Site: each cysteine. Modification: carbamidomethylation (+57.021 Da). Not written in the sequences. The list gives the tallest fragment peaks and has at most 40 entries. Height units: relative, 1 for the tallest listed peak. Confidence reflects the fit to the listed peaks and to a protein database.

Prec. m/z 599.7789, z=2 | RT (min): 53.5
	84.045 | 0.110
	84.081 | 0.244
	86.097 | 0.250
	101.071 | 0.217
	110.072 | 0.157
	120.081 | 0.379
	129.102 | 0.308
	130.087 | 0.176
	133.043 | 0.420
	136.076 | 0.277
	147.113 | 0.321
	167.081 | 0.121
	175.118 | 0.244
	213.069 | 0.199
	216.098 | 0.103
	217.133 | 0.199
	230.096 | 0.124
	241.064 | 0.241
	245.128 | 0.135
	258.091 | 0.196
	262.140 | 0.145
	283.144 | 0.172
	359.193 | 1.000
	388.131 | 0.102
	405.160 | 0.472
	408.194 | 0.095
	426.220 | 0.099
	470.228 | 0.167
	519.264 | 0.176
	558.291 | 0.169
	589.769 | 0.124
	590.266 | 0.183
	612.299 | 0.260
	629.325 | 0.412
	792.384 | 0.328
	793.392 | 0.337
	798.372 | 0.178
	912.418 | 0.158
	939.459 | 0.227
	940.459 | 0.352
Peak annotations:
- 175.12: y1
- 426.22: y3
- 612.30: y4
- 798.37: y5
- 912.42: y6
- 216.10: b3
- 101.07: a2
- 110.07: H immonium
Match: GASANWWNHR (0.90)
Modified residues: none
Theoretical neutral mass: 1197.5428 Da
Precursor error: +0.4 ppm
Share of listed intensity explained: 15%
Cleavages seen: 6 of 9
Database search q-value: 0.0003
From protein: Acyl-CoA 6-desaturase (Fads2, Q9Z0R9)
Protein positions: 207-216
Organism: Mus musculus
Precursor neutral mass: 1197.543 Da

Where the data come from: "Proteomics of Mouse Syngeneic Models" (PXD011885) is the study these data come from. The sample derives from Mus musculus. The sample: strain: 4T1; tumor type: breast cancer; extract: membrane-enriched fraction. Enzymatic digestion was performed using trypsin. For these measurements the instrument was Q Exactive and fragmentation was done by HCD.